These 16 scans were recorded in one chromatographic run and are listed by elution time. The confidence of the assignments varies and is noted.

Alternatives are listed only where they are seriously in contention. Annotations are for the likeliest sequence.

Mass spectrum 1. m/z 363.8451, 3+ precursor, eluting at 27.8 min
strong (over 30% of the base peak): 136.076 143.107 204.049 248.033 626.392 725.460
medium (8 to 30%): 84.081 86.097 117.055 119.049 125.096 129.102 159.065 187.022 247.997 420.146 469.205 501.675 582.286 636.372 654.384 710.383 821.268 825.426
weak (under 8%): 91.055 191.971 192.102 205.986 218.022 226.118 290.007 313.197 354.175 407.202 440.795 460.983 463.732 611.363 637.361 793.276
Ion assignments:
ion	m/z
b(4)	469.21
b(5) +I	582.29
b(6) +K	710.38
b(7) +D	825.43
immonium K-NH3	84.08
immonium L/I	86.10
Ranked matches:
1. DPQQIKDM[Oxidation]V (confidence 80%)
2. another sequence or form (confidence 20%)

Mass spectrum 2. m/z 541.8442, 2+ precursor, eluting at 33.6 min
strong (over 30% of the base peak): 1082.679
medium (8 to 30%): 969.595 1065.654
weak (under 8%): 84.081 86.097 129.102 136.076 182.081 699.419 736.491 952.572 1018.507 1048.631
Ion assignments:
ion	m/z
y(6)	699.42
b(6)	736.49
parent	1082.68
immonium K-NH3	84.08
immonium L/I	86.10
Ranked matches:
1. KVRVPRQSL (confidence 90%)

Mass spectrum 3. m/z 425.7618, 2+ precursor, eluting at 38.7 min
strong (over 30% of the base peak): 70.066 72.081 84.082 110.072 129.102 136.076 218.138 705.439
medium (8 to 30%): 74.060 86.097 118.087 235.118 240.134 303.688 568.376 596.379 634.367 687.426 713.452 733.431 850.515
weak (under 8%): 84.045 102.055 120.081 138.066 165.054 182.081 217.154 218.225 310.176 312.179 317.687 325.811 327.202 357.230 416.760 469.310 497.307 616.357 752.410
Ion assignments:
ion	m/z
y(1) +V	118.09
y(2) +V	217.15
y(7)	713.45
y(7)^2+	357.23
b(2) +HP	235.12
b(6)	634.37
b(6)^2+	317.69
b(7) +V	733.43
b(6)-H2O	616.36
a(7)	705.44
parent-H2O^2+	416.76
parent	850.52
internal-PTK	327.20
internal-PTKGL	497.31
internal-PTKGLV	596.38
immonium P	70.07
immonium V	72.08
immonium T	74.06
immonium K-NH3	84.08
immonium L/I	86.10
immonium H	110.07
Ranked matches:
1. HPTKGLVV (confidence 95%)

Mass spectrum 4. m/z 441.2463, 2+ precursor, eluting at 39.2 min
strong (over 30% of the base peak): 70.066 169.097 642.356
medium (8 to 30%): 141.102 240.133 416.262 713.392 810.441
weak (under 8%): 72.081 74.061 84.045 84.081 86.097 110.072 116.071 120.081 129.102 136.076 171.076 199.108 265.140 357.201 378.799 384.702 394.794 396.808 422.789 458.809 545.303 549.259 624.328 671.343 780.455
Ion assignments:
ion	m/z
y(4)	416.26
y(5) +E	545.30
y(6) +P	642.36
y(7) +A	713.39
y(7)^2+	357.20
y(8) +P	810.44
b(2) +AP	169.10
b(3) +A	240.13
a(2)	141.10
immonium P	70.07
immonium E-H2O	84.05
immonium L/I	86.10
Ranked matches:
1. APAPEGRAL (confidence 99%)

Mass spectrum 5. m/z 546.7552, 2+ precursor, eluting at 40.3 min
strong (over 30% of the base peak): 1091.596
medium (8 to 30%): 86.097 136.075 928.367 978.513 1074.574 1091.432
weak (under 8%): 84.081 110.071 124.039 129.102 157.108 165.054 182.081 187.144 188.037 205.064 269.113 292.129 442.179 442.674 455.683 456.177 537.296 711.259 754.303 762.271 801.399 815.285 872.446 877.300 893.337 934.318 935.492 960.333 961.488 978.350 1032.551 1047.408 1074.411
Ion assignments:
ion	m/z
y(1) +Y	182.08
y(2) +S	269.11
b(2) +GM[Oxidation]	205.06
immonium K-NH3	84.08
immonium Y	136.08
Ranked matches:
1. GM[Oxidation]YQKVTSY (confidence 90%)

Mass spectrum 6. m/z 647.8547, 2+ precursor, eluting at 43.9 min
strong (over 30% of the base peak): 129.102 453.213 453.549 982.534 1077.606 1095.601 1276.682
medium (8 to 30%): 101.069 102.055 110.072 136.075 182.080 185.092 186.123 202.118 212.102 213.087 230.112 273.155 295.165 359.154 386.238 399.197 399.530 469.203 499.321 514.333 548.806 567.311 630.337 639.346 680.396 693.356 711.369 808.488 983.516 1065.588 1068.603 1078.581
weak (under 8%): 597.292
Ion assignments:
ion	m/z
y(1) +Y	182.08
y(2) +L	295.17
y(5) +SGK	567.31
y(6) +L	680.40
y(7) +K	808.49
y(9) +EQ	1065.59
b(2) +QT	230.11
b(3) +E	359.15
b(2)-H2O	212.10
b(2)-NH3	213.09
b(4)-H2O	469.20
b(5)-H2O	597.29
b(6)-NH3	711.37
b(9)-H2O	982.53
b(9)-NH3	983.52
b(10)-H2O	1095.60
b(10)-NH3^2+	548.81
a(1)	101.07
a(2)	202.12
internal-GK	186.12
internal-SGK	273.16
internal-KLSG	386.24
immonium E	102.06
immonium Y	136.08
Ranked matches:
1. QTEQKLSGKLY (confidence 99%)

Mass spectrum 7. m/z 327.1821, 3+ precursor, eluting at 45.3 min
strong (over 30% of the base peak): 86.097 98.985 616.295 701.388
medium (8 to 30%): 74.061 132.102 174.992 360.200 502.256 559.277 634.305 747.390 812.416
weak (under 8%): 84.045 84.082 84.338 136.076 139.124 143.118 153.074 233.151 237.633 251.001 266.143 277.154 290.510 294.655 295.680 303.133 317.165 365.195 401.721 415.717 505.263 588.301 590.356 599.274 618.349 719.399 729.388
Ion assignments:
ion	m/z
y(1) +L	132.10
b(5)	505.26
b(6) +I	618.35
b(7) +T	719.40
b(7)^2+	360.20
b(7)-H2O	701.39
b(8)-H2O^2+	415.72
a(1)	74.06
a(6)	590.36
immonium E-H2O	84.05
immonium K-NH3	84.08
immonium L/I	86.10
Ranked matches:
1. TTSSKITEL (confidence 98%)

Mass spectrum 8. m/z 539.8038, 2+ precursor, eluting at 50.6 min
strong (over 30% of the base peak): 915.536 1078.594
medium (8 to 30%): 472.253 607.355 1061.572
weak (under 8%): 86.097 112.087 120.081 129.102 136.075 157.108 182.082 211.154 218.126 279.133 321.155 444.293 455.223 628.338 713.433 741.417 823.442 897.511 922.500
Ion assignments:
ion	m/z
y(1) +Y	182.08
y(5)	607.36
y(7) +TD	823.44
y(8) +V	922.50
b(4)	472.25
b(6) +VG	628.34
b(7) +I	741.42
b(8) +R	897.51
y(2)-NH3	321.16
b(4)-NH3	455.22
a(7)	713.43
parent	1078.59
immonium L/I	86.10
immonium R-NH3	112.09
immonium Y	136.08
Ranked matches:
1. RVTDVGIRY (confidence 99%)

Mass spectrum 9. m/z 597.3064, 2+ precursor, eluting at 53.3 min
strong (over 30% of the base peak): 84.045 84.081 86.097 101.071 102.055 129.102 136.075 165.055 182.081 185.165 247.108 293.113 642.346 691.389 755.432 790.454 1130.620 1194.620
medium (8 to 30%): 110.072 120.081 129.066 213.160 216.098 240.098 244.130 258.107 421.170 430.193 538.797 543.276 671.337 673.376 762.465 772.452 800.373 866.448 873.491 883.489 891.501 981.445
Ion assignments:
ion	m/z
y(1) +Y	182.08
y(8)	981.45
b(2) +VL	213.16
b(6)	642.35
b(7) +I	755.43
b(8) +Q	883.49
y(2)-H2O	293.11
y(3)-H2O	421.17
a(2)	185.17
internal-QE-H2O	240.10
internal-DK	244.13
internal-QE	258.11
internal-DKGE	430.19
immonium E-H2O	84.05
immonium K-NH3	84.08
immonium L/I	86.10
immonium Q	101.07
immonium E	102.06
immonium Y	136.08
Ranked matches:
1. VLDKGEIQEY (confidence 99%)

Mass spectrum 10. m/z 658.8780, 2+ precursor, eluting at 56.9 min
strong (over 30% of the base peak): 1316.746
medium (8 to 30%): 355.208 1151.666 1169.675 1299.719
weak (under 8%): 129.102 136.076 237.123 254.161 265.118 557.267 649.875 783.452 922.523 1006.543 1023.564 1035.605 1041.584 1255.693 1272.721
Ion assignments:
ion	m/z
y(6)	783.45
b(2) +TY	265.12
b(8)	1023.56
b(9) +K	1151.67
y(7)-NH3	922.52
y(8)-NH3	1035.61
b(8)-NH3	1006.54
a(2)	237.12
parent-H2O^2+	649.88
parent	1316.75
immonium Y	136.08
Ranked matches:
1. TYIRLYGRKF (confidence 90%)

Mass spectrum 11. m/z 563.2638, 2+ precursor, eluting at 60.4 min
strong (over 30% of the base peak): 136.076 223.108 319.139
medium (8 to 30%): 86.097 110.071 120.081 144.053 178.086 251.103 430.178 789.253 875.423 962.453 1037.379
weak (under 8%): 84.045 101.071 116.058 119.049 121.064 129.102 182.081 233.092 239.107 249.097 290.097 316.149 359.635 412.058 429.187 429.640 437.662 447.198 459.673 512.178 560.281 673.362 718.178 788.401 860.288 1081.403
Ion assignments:
ion	m/z
y(1) +Y	182.08
y(2) +H	319.14
y(3) +Q	447.20
y(4) +I	560.28
y(5) +L	673.36
y(7) +SD	875.42
y(8) +S	962.45
b(2) +YS	251.10
y(3)-H2O	429.19
b(2)-H2O	233.09
a(2)	223.11
internal-SSD	290.10
internal-SDL	316.15
immonium Q-NH3	84.05
immonium L/I	86.10
immonium Q	101.07
immonium H	110.07
immonium Y	136.08
Ranked matches:
1. YSSDLIQHY (confidence 99%)

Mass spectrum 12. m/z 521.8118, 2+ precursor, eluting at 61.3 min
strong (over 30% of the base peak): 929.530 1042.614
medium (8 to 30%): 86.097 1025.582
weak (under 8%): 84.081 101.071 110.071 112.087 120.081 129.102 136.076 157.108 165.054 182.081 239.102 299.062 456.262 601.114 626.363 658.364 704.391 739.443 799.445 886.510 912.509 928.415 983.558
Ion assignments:
ion	m/z
y(6)	626.36
y(7) +L	739.44
y(8) +F	886.51
b(6)	658.36
b(8)^2+ +PR	456.26
parent	1042.61
immonium L/I	86.10
immonium R-NH3	112.09
immonium F	120.08
Ranked matches:
1. RFLPGSPRL (confidence 90%)

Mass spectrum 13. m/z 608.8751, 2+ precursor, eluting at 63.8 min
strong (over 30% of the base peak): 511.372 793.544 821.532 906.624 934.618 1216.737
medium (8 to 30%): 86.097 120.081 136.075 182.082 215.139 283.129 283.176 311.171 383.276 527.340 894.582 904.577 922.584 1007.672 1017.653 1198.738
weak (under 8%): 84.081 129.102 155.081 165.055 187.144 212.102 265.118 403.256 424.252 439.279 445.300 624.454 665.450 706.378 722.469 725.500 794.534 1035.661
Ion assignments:
ion	m/z
y(1) +Y	182.08
y(2) +T	283.13
y(7)	706.38
b(3) +RLL	383.28
b(4) +K	511.37
b(6) +PG	665.45
b(7) +G	722.47
b(8) +V	821.53
b(9) +L	934.62
b(10) +T	1035.66
y(2)-H2O	265.12
b(10)-H2O	1017.65
a(8)	793.54
a(9)	906.62
a(10)	1007.67
parent	1216.74
internal-PGG	212.10
internal-KPG	283.18
internal-PGGV	311.17
immonium K-NH3	84.08
immonium L/I	86.10
immonium Y	136.08
Ranked matches:
1. RLLKPGGVLTY (confidence 99%)

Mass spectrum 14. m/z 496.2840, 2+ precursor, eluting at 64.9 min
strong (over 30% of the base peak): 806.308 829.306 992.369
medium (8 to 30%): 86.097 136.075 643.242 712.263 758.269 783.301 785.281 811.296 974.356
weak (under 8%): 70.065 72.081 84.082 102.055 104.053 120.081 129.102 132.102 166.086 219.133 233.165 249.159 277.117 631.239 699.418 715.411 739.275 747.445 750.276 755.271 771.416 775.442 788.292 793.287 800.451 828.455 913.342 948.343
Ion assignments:
ion	m/z
y(1) +L	132.10
y(7)	715.41
b(7)-H2O	771.42
a(2)	249.16
immonium P	70.07
immonium L/I	86.10
immonium Y	136.08
Ranked matches:
1. IYRPTTGAL (confidence 90%)

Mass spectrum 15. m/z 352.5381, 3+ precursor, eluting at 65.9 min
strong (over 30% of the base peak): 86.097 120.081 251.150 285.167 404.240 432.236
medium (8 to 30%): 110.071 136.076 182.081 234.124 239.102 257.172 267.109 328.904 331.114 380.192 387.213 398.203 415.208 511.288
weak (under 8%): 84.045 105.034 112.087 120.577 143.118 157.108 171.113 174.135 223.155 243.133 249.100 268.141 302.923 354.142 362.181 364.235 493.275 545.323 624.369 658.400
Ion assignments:
ion	m/z
y(3) +HEL	398.20
y(4) +I	511.29
y(5) +L	624.37
b(2) +RQ	285.17
b(3) +F	432.24
b(4) +L	545.32
b(5) +I	658.40
y(2)-H2O	243.13
y(3)-H2O	380.19
y(4)-H2O	493.28
b(2)-NH3	268.14
b(3)-NH3	415.21
a(2)	257.17
a(3)	404.24
internal-IH-CO	223.16
internal-HE-H2O	249.10
internal-IH	251.15
internal-HE	267.11
internal-LIH	364.24
immonium E-H2O	84.05
immonium L/I	86.10
immonium H	110.07
immonium R-NH3	112.09
immonium F	120.08
Ranked matches:
1. RQFLIHEL (confidence 99%)

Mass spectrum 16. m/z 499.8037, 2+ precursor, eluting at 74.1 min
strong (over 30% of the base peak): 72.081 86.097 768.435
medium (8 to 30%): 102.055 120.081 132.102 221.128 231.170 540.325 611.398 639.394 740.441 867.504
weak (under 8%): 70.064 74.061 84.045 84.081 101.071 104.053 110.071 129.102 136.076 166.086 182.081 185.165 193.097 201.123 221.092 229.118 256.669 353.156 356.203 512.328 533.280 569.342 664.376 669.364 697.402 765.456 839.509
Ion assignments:
ion	m/z
y(1) +L	132.10
y(2) +V	231.17
b(3) +AQR	356.20
b(5) +AL	540.33
b(6) +V	639.39
b(7) +E	768.44
b(8) +V	867.50
a(5)	512.33
a(6)	611.40
a(7)	740.44
a(8)	839.51
internal-VE-CO	201.12
internal-VE	229.12
immonium V	72.08
immonium E-H2O	84.05
immonium L/I	86.10
immonium Q	101.07
immonium E	102.06
Ranked matches:
1. AQRALVEVL (confidence 99%)

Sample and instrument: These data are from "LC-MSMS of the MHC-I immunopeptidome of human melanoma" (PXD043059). Material from Homo sapiens was analysed. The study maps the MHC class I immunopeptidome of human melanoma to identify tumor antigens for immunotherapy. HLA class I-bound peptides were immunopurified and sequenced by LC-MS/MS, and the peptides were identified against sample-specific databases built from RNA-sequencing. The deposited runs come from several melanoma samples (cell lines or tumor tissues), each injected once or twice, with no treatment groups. Experimental condition: extract: MHC class I immunoprecipitated peptides. Digestion protocol: none (no protease). What were the spectra measured on? orbitrap.